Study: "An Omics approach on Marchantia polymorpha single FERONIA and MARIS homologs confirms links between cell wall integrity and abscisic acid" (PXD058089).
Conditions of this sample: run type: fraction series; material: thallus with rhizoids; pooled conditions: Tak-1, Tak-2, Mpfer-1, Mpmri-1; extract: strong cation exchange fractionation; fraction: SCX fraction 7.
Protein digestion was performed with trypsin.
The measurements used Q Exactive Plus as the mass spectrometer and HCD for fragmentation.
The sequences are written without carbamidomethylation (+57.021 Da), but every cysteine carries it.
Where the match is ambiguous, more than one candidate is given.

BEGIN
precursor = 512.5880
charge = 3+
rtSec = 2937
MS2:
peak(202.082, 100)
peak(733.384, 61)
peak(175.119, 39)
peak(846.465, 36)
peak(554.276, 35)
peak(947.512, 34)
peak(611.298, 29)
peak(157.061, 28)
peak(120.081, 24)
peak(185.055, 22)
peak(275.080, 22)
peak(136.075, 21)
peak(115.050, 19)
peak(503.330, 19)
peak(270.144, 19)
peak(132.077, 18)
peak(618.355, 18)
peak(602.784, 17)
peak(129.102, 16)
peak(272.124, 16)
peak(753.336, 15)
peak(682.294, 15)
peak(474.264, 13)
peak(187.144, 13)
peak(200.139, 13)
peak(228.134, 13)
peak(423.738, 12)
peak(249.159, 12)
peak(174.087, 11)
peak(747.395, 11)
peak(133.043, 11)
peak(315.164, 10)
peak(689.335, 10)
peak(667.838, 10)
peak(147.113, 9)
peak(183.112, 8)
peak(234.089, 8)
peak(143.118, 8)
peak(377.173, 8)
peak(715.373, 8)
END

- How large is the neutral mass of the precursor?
  It is 1534.742 Da, since (m/z − 1.00728) × 3 gives that value.

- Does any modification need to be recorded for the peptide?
  None to report.

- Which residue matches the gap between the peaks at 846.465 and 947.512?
  The spacing of 101.047 matches threonine (T), whose residue mass is 101.048.

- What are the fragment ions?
  133.04,immonium C(cam)
174.09,a2
175.12,y1
185.06,b2-17
200.14,y3-17^2+
202.08,b2
228.13,internal-NI
275.08,internal-NC
315.16,b3
423.74,y7^2+
474.26,y8^2+
503.33,y4
554.28,y9^2+
602.78,y10-17^2+
611.30,y10^2+
618.36,y5
667.84,y11^2+
715.37,y6-18
733.38,y6
846.47,y7
947.51,y8

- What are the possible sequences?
    SNINCTIDDSLKR (confidence 0.99)

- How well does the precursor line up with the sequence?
  A theoretical m/z of 512.5876 puts the error at +0.8 ppm.

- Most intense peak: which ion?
  It is b2 at m/z 202.082: the first 2 residues (SN), charge 1+.